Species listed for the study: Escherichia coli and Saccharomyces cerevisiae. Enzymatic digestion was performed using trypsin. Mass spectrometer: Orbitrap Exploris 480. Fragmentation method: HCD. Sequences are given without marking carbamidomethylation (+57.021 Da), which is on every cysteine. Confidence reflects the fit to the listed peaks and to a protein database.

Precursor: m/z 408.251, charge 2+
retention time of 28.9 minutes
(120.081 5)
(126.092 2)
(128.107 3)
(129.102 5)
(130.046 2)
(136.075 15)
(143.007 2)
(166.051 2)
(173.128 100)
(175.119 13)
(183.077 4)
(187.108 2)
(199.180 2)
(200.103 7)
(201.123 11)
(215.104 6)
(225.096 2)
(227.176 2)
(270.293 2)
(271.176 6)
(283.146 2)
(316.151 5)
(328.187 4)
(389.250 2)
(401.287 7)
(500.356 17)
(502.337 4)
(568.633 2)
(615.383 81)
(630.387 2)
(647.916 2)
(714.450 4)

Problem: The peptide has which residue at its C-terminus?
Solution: R, that is, arginine.

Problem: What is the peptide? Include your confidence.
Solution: TVDVLIR 98%

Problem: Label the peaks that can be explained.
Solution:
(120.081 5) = n/a
(126.092 2) = n/a
(128.107 3) = n/a
(129.102 5) = n/a
(130.046 2) = n/a
(136.075 15) = n/a
(143.007 2) = n/a
(166.051 2) = n/a
(173.128 100) = a2
(175.119 13) = y1
(183.077 4) = n/a
(187.108 2) = int. VD-CO
(199.180 2) = int. LI-CO
(200.103 7) = n/a
(201.123 11) = b2
(215.104 6) = int. VD
(225.096 2) = n/a
(227.176 2) = int. LI
(270.293 2) = n/a
(271.176 6) = y2-NH3
(283.146 2) = n/a
(316.151 5) = b3
(328.187 4) = int. DVL
(389.250 2) = n/a
(401.287 7) = y3
(500.356 17) = y4
(502.337 4) = n/a
(568.633 2) = n/a
(615.383 81) = y5
(630.387 2) = n/a
(647.916 2) = n/a
(714.450 4) = y6